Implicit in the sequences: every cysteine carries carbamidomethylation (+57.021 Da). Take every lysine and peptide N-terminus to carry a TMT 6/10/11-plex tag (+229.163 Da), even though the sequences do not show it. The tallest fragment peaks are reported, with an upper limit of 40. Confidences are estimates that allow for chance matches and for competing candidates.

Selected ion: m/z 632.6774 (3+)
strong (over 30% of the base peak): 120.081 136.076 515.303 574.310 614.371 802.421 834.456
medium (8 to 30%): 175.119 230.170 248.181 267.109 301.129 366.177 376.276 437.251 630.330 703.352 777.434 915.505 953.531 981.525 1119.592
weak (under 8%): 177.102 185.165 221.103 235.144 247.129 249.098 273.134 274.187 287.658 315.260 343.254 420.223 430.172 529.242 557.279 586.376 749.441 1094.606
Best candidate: IGDVYGFLVEHYVR [99%]
Modifications: only the fixed ones; Formula: C87[13C]4H135N20[15N]O23; Calculated monoisotopic mass: 1895.0144 Da; Intensity explained: 93%; Bonds covered: 12 of 13; Protein match: Intraflagellar transport protein 140 homolog (IFT140, Q96RY7); Location: 1375-1388; Neutral mass: 1895.010 Da; Residues whose order the peaks leave open: G2-D3
Identified fragments: {"120.081": "imm F", "136.076": "imm Y", "175.119": "y1", "230.170": "intact tag", "249.098": "internal EH-H2O", "267.109": "internal EH", "273.134": "internal HY-CO", "274.187": "y2", "287.658": "y4++", "301.129": "internal HY", "315.260": "a1", "343.254": "b1", "366.177": "internal VEH", "420.223": "y3-NH3", "430.172": "internal EHY", "437.251": "y3", "515.303": "b3", "529.242": "internal VEHY", "557.279": "y4-NH3", "574.310": "y4", "586.376": "a4", "614.371": "b4", "703.352": "y5", "749.441": "a5", "777.434": "b5", "802.421": "y6", "834.456": "b6", "915.505": "y7", "953.531": "a7", "981.525": "b7", "1094.606": "b8", "1119.592": "y9"}

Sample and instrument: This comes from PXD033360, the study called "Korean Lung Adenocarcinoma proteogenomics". The origin of the sample is Homo sapiens. For digestion, trypsin was used. Spectra from Q Exactive, fragmentation method HCD.